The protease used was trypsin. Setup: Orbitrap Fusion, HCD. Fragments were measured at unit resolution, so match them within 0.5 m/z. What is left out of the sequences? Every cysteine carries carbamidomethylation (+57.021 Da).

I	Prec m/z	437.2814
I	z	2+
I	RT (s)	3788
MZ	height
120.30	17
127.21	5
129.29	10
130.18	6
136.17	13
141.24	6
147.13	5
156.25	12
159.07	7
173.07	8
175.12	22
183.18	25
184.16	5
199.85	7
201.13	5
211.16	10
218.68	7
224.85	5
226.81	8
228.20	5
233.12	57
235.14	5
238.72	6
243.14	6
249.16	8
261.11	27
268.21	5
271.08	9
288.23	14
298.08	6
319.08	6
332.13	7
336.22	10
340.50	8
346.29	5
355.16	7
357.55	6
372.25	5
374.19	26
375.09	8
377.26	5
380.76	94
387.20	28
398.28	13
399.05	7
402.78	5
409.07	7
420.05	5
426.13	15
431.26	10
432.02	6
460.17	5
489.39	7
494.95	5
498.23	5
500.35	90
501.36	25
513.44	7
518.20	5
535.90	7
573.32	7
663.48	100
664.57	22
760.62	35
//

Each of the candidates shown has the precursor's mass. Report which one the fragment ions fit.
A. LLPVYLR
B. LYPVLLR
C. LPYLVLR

C - LPYLVLR. Number of matched b and y ions: 5 for A, 6 for B and 10 for C.

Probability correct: 0.99
Peak assignments:
136.17,imm Y
175.12,y1
183.18,a2
211.16,b2
288.23,y2
346.29,a3
374.19,b3
375.09,b3 iso1
380.76,y6++
387.20,y3
500.35,y4
501.36,y4 iso1
663.48,y5
664.57,y5 iso1
760.62,y6